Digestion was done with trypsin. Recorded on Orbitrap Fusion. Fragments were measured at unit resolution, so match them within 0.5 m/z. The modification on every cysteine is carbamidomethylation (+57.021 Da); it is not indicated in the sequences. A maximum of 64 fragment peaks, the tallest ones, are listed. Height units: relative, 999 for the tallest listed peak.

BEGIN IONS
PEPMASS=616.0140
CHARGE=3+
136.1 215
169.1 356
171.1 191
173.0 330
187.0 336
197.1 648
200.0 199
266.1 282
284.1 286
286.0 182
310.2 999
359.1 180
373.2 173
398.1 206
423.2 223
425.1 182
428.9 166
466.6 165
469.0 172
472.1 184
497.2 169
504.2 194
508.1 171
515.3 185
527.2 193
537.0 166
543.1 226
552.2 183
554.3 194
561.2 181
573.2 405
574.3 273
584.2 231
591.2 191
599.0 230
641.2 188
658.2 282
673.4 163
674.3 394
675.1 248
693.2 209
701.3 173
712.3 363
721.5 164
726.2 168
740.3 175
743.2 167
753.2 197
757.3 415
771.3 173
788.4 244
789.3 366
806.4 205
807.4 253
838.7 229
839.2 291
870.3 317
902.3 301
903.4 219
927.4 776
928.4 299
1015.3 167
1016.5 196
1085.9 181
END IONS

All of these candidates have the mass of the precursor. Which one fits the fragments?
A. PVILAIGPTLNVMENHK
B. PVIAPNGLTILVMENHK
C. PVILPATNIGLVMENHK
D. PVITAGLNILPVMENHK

The answer is C.

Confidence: 99%
Peak identities: a2 at 169.1; b2 at 197.1; y2-H2O at 266.1; y2 at 284.1; b3 at 310.2; y3 at 398.1; b4 at 423.2; y4 at 527.2; y5-NH3 at 641.2; y5 at 658.2; y13++ at 712.3; y6-NH3 at 740.3; y6 at 757.3; b8-H2O at 788.4; b8 at 806.4; y7 at 870.3; y8 at 927.4; y8 isotope at 928.4